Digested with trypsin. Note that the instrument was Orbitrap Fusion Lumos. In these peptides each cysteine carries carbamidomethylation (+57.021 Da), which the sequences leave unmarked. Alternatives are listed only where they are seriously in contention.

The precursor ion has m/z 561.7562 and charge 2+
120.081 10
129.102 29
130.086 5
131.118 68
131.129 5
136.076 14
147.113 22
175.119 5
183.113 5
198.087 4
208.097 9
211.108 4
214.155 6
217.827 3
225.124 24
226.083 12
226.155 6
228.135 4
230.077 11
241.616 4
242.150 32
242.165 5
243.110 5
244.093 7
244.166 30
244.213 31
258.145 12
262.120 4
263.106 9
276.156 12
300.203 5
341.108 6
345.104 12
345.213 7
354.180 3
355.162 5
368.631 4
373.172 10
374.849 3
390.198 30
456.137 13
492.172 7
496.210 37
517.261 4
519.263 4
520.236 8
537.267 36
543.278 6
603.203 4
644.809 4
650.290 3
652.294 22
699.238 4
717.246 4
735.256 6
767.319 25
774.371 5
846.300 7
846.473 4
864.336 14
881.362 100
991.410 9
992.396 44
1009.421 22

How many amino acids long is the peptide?
9 amino acid residues.

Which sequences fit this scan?
  IQNDDFNEK (0.99)

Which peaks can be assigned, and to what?
y7 (881.362), y8-NH3 (992.396), y8-H2O(2+) (496.210), y4 (537.267), b2 (242.150), y3 (390.198), y1-H2O (129.102), y6 (767.319), b2-NH3 (225.124), y5 (652.294), y8 (1009.421), y1 (147.113), y7-NH3 (864.336), int(NE-H2O) (226.083), y2-H2O (258.145), y2 (276.156), int(NDD) (345.104), int(ND) (230.077), y3-NH3 (373.172), immonium F (120.081), y8-H2O (991.410), y4-NH3 (520.236), int(NDDF) (492.172), int(NE) (244.093), a2 (214.155), y1-NH3 (130.086), int(QN) (243.110), int(FN) (262.120)

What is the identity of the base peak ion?
The identity of the m/z 881.362 peak is y7: the last 7 residues (NDDFNEK), charge 1+.

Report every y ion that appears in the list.
y1, y2, y3, y4, y5, y6, y7 and y8.

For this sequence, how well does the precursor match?
Theory gives m/z 561.7567; the error is then -1.0 ppm.